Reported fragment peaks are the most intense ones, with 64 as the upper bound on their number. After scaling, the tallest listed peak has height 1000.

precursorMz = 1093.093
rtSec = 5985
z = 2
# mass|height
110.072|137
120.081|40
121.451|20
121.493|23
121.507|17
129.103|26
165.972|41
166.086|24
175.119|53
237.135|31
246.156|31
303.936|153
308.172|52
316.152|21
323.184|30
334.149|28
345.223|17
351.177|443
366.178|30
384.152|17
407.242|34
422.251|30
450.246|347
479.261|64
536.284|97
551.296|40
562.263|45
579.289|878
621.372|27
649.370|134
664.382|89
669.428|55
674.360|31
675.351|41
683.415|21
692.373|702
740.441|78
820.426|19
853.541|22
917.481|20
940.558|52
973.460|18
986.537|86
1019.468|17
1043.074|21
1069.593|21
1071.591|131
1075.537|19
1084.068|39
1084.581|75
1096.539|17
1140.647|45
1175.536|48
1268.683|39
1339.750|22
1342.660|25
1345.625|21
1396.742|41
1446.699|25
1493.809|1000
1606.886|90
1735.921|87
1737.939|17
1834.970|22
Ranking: {"(carb)-GIHVEIPGAQAESLGPLQVAR": "90%"}
Formula: C95H157N29O30
Theoretical neutral mass: 2184.1651 Da
Share of listed intensity explained: 78%
Bond coverage: 17 of 20
Neutral mass: 2184.171 Da
Order not fixed by the main ion series: S13-L14, P16-Q18
Assigned peaks: 110.072 imm. H, 175.119 y1, 237.135 HV internal, 246.156 y2, 323.184 a3, 345.223 y3, 351.177 b3, 366.178 HVE internal, 422.251 a4, 450.246 b4, 479.261 IHVE internal, 551.296 a5, 579.289 b5, 664.382 a6, 674.360 b6-H2O, 683.415 y6, 692.373 b6, 740.441 y7, 917.481 b9, 940.558 y9, 986.537 y19^2, 1043.074 y20^2, 1069.593 y10, 1084.068 precursor-H2O^2, 1084.581 precursor-NH3^2, 1140.647 y11, 1268.683 y12, 1339.750 y13, 1396.742 y14, 1493.809 y15, 1606.886 y16, 1735.921 y17

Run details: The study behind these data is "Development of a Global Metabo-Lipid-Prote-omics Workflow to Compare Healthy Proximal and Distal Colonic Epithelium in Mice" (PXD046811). Sample species: Mus musculus. The digestion used trypsin. How were the spectra acquired? On Q Exactive HF-X, using HCD.